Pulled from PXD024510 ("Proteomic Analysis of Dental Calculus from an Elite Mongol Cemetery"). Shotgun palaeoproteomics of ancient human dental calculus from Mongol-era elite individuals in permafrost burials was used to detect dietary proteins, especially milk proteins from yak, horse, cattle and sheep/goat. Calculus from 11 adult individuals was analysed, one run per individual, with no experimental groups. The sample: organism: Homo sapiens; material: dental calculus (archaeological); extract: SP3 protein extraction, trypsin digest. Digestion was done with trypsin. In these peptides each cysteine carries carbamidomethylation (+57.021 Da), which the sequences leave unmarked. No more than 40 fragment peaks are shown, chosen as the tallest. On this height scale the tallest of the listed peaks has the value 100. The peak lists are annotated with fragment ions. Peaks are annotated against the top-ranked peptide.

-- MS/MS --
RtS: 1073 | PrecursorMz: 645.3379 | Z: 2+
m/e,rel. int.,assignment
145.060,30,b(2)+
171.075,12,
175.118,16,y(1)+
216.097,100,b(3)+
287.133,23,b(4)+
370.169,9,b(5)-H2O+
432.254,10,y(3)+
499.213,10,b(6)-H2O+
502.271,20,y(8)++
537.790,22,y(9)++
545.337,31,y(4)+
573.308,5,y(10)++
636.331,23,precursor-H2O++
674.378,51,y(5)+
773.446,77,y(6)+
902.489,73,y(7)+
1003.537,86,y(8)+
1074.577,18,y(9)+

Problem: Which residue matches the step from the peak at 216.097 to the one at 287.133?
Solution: The gap is 71.036, which matches alanine (A), residue mass 71.037.

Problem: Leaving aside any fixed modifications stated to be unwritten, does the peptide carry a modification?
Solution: No, none.

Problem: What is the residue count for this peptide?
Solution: The peptide is 12 residues long.

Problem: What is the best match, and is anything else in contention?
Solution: SGAATEVELKER [99%]

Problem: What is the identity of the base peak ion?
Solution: m/z 216.097 = b(3)+; the first 3 residues (SGA), charge 1+.